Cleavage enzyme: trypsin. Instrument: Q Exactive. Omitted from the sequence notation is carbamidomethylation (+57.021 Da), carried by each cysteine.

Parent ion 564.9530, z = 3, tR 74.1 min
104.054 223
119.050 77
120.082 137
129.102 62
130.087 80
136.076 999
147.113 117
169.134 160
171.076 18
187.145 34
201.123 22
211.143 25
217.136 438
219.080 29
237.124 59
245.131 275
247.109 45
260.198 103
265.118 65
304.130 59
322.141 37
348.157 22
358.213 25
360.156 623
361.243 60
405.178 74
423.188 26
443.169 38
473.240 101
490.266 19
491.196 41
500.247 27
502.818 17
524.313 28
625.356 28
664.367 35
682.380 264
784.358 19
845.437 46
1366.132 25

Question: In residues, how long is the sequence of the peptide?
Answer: The peptide is 14 residues long.

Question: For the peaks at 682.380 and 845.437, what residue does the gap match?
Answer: The peaks are 163.057 apart, matching tyrosine (Y) with residue mass 163.063.

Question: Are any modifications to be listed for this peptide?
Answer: The answer is no.

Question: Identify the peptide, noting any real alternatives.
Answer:
#1 IMLPFDMYGTYTLK, confident, 99%

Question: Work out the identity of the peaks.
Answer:
104.054,imm. M
120.082,imm. F
129.102,y1-18
130.087,y1-17
136.076,imm. Y
147.113,y1
211.143,internal LP
217.136,a2
237.124,internal TY-28
245.131,b2
247.109,internal TY-18
260.198,y2
265.118,internal TY
304.130,internal YGT-18
322.141,internal YGT
358.213,b3
360.156,internal PFD
361.243,y3
423.188,internal GTYT
473.240,internal LPFD
491.196,internal PFDM
524.313,y4
625.356,y5
664.367,y6-18
682.380,y6
845.437,y7